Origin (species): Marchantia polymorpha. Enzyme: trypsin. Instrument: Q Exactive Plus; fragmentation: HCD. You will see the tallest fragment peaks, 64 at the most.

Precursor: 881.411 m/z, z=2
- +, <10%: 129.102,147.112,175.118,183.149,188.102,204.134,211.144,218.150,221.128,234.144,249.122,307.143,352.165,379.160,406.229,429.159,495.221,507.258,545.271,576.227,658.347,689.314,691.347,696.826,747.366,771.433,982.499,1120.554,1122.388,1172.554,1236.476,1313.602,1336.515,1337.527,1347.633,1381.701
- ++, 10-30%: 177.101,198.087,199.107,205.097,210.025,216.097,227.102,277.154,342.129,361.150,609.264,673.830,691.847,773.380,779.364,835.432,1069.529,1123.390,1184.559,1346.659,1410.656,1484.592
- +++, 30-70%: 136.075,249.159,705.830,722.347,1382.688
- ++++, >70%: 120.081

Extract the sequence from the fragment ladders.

Converting the precursor at m/z 881.411 (2+) to neutral mass gives 1760.807 Da.

In the y series, reading runs from the C-terminus and begins at water plus a proton (19.018):
y1 147.112: +128.094 = K
y2 234.144: +87.032 = S
y4 495.221: +261.077 = a gap (could be C(+57.02) + T, or M(+15.99) + N, in either order)
y5 609.264: +114.043 = N
y6 722.347: +113.083 = L/I
y7 835.432: +113.085 = L/I
y8 982.499: +147.067 = F
y9 1069.529: +87.030 = S
y10 1184.559: +115.030 = D
y11 1313.602: +129.043 = E
y12 1410.656: +97.054 = P
Going from the last y ion to the whole peptide (MH+): 351.16 = a gap, not read here

Reading the b ions from the N-terminus, with a proton (1.007) as the start:
b2 205.097: +204.090 = a gap (could be F + G, in either order)
b3 352.165: +147.068 = F

Sequence with mass gaps: [gap 204.090]FPEDSFLLN[gap 261.077]SK. Leu and Ile weigh the same, so both are written L.

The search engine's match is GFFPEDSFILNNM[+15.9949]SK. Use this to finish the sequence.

The gap of 204.090 is GF, calculated 204.090.
The gap of 261.077 is NM[+15.9949], calculated 261.078.
Calculated mass 1760.808 Da; observed 1760.807 Da.

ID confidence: 99%
Fragment ions:
imm F 120.081
y1-18 129.102
y1 147.112
a2 177.101
int. PE-28 199.107
b2 205.097
int. PE 227.102
y2 234.144
int. PED 342.129
b3 352.165
int. PEDS 429.159
y4 495.221
int. PEDSF 576.227
y5 609.264
y6-64 658.347
y12-64^2 673.830
int. PEDSFI 689.314
y12-18^2 696.826
y12^2 705.830
y6 722.347
y13-64^2 747.366
y7-64 771.433
y13^2 779.364
y7 835.432
y8 982.499
y9 1069.529
y10-64 1120.554
y10 1184.559
y11 1313.602
y12-64 1346.659
y12 1410.656